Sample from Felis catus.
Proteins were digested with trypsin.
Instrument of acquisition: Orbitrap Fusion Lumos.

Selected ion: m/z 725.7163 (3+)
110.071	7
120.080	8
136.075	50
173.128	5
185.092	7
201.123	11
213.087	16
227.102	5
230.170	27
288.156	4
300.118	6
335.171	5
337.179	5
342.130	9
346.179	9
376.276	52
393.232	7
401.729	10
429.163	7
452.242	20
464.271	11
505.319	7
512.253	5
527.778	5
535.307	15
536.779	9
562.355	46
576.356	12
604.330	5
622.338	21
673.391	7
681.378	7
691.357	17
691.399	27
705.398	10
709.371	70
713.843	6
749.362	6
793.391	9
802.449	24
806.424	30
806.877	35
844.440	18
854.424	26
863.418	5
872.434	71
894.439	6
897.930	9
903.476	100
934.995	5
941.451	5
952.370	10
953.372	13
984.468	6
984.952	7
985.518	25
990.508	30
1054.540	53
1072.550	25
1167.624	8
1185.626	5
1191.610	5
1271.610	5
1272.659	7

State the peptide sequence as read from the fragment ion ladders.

From precursor m/z 725.7163 and charge 3+, the neutral mass comes to 2174.127 Da.

We read the y series from the C-terminus, starting from water plus a proton (19.018):
y1 376.276: +357.258 = K(+229.16)
y2 562.355: +186.079 = W
y3 691.399: +129.044 = E
y4 806.424: +115.025 = a mass that would fit D
y5 903.476: +97.052 = P
y6 990.508: +87.032 = S
MH+ exceeds the last y ion by 1184.63, corresponding to unidentified residues

b fragments, read from the N-terminus, starting with one proton (1.007):
b1 393.232: +392.225 = Y with the terminal +229.16
b2 464.271: +71.039 = A
b3 535.307: +71.036 = A
b4 622.338: +87.031 = S
b5 709.371: +87.033 = S
b6 872.434: +163.063 = Y
b7 985.518: +113.084 = L/I
b8 1072.550: +87.032 = S
b9 1185.626: +113.076 = L/I
b10 1272.659: +87.033 = S

Sequence with mass gaps: [TMT6plex]-YAASSYLSLSP{115.025}EWK[TMT6plex]. I and L are not distinguished.

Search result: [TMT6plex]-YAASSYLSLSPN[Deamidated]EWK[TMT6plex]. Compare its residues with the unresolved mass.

115.025: N[Deamidated], 115.027 by calculation
Whole peptide: calculated 2174.130 Da, measured 2174.127.

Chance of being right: 99%
Labelled peaks: 136.075 imm. Y; 173.128 internal-LS-CO; 185.092 internal-SP; 201.123 internal-LS; 213.087 internal-PN[Deamidated]; 230.170 cleaved tag; 288.156 internal-SLS; 300.118 internal-SPN[Deamidated]; 342.130 internal-PN[Deamidated]E; 376.276 y1; 393.232 b1; 429.163 internal-SPN[Deamidated]E; 452.242 y5(2+); 464.271 b2; 535.307 b3; 562.355 y2; 604.330 b4-H2O; 622.338 b4; 673.391 y3-H2O; 681.378 a5; 691.357 b5-H2O; 691.399 y3; 709.371 b5; 806.424 y4; 844.440 a6; 854.424 b6-H2O; 872.434 b6; 903.476 y5; 985.518 b7; 990.508 y6; 1054.540 b8-H2O; 1072.550 b8; 1167.624 b9-H2O; 1185.626 b9; 1272.659 b10